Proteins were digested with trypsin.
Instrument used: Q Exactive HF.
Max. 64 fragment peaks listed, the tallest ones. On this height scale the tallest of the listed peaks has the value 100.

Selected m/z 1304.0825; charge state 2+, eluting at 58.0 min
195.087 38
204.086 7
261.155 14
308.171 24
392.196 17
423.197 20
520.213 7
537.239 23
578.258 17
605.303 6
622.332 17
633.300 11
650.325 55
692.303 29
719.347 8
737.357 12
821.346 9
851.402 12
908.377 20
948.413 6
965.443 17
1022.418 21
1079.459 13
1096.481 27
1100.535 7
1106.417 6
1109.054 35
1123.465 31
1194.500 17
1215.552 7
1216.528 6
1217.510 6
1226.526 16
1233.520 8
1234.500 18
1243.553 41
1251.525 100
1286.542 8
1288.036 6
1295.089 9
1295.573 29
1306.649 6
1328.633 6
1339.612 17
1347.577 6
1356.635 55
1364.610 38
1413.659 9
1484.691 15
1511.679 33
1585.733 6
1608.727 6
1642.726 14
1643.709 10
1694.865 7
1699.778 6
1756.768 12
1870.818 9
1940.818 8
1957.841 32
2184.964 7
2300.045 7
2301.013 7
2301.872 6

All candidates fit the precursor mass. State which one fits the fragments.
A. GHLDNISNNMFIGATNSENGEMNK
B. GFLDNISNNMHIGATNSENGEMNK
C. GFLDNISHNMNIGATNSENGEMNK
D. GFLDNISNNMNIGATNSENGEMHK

Choose A, GHLDNISNNMFIGATNSENGEMNK. How many b and y ions does each candidate match? 32 for A, 17 for B, 17 for C and 1 for D.

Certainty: 0.99
Explained peaks:
b2: 195.087
y2: 261.155
b3: 308.171
y3: 392.196
b4: 423.197
b5-NH3: 520.213
b5: 537.239
y5: 578.258
a6: 622.332
b6-NH3: 633.300
b6: 650.325
y6: 692.303
b7-H2O: 719.347
b7: 737.357
y7: 821.346
b8: 851.402
y8: 908.377
b9-NH3: 948.413
b9: 965.443
y9: 1022.418
b10-NH3: 1079.459
b10: 1096.481
y10: 1123.465
y11: 1194.500
a11: 1215.552
b11-NH3: 1226.526
y12-H2O: 1233.520
y12-NH3: 1234.500
b11: 1243.553
y12: 1251.525
p-NH3++: 1295.573
a12: 1328.633
b12-NH3: 1339.612
y13-NH3: 1347.577
b12: 1356.635
y13: 1364.610
b13: 1413.659
b14: 1484.691
y14: 1511.679
b15: 1585.733
y15: 1642.726
b16: 1699.778
y16: 1756.768
y17: 1870.818
y18-NH3: 1940.818
y18: 1957.841
y20: 2184.964